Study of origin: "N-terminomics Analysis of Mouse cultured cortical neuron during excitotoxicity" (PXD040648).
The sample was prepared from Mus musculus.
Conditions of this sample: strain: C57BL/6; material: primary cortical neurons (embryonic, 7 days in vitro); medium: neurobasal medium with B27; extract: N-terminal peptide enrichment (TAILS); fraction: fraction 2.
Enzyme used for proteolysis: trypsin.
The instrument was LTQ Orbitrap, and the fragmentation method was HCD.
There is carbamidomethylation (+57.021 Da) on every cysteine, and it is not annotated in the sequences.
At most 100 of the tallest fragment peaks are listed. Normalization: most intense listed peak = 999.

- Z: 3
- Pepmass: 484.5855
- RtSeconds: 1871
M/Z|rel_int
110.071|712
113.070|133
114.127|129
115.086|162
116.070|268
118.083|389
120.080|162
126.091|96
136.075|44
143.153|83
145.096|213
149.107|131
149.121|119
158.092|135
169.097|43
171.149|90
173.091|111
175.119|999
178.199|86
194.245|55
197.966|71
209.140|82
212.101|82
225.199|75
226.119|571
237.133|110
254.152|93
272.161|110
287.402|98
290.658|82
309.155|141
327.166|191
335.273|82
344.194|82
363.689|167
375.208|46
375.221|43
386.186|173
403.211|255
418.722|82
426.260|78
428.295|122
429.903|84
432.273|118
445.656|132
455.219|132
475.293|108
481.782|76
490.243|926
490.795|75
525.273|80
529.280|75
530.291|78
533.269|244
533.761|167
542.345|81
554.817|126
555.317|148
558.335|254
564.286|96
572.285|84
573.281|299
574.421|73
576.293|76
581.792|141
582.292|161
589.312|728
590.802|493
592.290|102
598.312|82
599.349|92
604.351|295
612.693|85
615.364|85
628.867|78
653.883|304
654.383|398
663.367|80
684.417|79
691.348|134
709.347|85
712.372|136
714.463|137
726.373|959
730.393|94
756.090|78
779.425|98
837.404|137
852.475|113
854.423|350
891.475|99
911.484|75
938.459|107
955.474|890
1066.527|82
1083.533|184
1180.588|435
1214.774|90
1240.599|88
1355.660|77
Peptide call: (+28.03)-ATAPQTQHVSPMR, probability 90%
Error: -0.3 ppm; Backbone bonds with an ion: 9 of 12; Protein's organism: Mus musculus; Measured neutral mass: 1450.735 Da; Residues whose order the peaks leave open: A1-A3, P11-M12
Identified fragments: 175.119 -> y1 | 726.373 -> b7 | 490.243 -> y4 | 955.474 -> y8 | 589.312 -> y5 | 110.071 -> H immonium | 226.119 -> internal-PQ | 590.802 -> y10 2+ | 1180.588 -> y10 | 854.423 -> y7 | 403.211 -> y3 | 533.269 -> y9-H2O 2+ | 145.096 -> internal-TA-CO | 327.166 -> internal-PQT | 1083.533 -> y9 | 386.186 -> y3-NH3 | 363.689 -> y6 2+ | 533.761 -> y9-NH3 2+ | 582.292 -> y10-NH3 2+ | 309.155 -> internal-PQT-H2O | 581.792 -> y10-H2O 2+ | 837.404 -> y7-NH3 | 158.092 -> y1-NH3 | 691.348 -> internal-PQTQHV | 173.091 -> internal-TA | 237.133 -> internal-HV | 272.161 -> b3 | 938.459 -> y8-NH3 | 254.152 -> b3-H2O | 709.347 -> b7-NH3 | 572.285 -> y5-NH3 | 209.140 -> internal-HV-CO | 598.312 -> b6 | 525.273 -> b10 2+ | 169.097 -> internal-AP